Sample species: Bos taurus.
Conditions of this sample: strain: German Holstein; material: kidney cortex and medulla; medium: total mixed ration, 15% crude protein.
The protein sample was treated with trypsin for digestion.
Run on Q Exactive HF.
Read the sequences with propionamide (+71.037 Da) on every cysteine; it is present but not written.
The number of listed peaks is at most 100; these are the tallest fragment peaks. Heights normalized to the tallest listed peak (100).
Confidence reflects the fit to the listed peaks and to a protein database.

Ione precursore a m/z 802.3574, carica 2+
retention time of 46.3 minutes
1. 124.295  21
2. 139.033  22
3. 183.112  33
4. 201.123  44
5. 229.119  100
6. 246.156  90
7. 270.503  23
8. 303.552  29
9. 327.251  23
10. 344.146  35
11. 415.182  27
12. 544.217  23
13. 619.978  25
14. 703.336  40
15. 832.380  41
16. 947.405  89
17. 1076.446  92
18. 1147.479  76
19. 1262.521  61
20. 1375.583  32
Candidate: IDLDAEDEDVQDAR - 99%
Chemical formula: C64H102N18O30; Calculated mass: 1602.7009 Da; Precursor error: -0.4 ppm; Explained intensity: 78%; Cleavages seen: 8 of 13; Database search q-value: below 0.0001; Neutral mass: 1602.700 Da; Stretches of unproven order: I1-D2, D9-D12, A13-R14
Peak annotations:
m/z 201.123: a2
m/z 229.119: b2
m/z 246.156: y2
m/z 344.146: internal DLD
m/z 415.182: internal DLDA
m/z 703.336: y6
m/z 832.380: y7
m/z 947.405: y8
m/z 1076.446: y9
m/z 1147.479: y10
m/z 1262.521: y11
m/z 1375.583: y12